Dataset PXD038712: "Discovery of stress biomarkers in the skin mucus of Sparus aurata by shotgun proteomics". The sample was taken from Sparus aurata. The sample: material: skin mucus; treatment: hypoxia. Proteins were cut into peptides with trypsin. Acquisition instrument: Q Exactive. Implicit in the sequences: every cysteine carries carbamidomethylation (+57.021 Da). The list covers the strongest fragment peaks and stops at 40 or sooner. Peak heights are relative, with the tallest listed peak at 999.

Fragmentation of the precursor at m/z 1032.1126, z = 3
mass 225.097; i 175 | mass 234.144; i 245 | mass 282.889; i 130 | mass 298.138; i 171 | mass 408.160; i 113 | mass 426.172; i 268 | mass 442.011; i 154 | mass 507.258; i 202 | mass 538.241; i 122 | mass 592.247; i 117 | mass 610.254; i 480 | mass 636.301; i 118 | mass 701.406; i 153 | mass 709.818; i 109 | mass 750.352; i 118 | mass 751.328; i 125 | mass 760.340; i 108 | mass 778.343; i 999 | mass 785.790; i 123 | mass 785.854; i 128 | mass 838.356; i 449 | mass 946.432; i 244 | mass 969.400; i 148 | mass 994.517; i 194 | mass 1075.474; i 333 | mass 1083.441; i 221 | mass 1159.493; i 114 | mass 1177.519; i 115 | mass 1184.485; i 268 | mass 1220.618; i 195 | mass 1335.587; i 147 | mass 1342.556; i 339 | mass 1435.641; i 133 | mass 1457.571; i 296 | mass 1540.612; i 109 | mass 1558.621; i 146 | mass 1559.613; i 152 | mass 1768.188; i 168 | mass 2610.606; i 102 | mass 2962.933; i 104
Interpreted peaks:
y2 +SK 234.144
y4 +CL 507.258
y5 +E 636.301
y6 +D 751.328
y7 +S 838.356
y8 +M 969.400
y9 +N 1083.441
y10 +T 1184.485
y12 +GT 1342.556
y13 +D 1457.571
y14 +T 1558.621
b2 +HS 225.097
b4 +SN 426.172
b6 +PS 610.254
b8 +PA 778.343
b10 +PA 946.432
b11 +E 1075.474
b11 2+ 538.241
b15 1435.641
y14-H2O 1540.612
b4-H2O 408.160
b6-H2O 592.247
b8-H2O 760.340
b12-NH3 1159.493
a8 750.352
int(PAE) 298.138
y14 isotope 1559.613
Proposed peptide: HSSNPSPAPAETGTTTTDGTTNMSDECLSK (0.99)
Modifications: only the fixed ones
Chemical formula: C122H196N36O54S2
Mass error: +0.7 ppm
Intensity explained: 78%
Bond coverage: 18 of 29
Taxon: Sparus aurata
Stretches of unproven order: H1-S2, S3-N4, P5-S6, P7-A8, P9-A10, T12-T15, G19-T20, C27-L28, S29-K30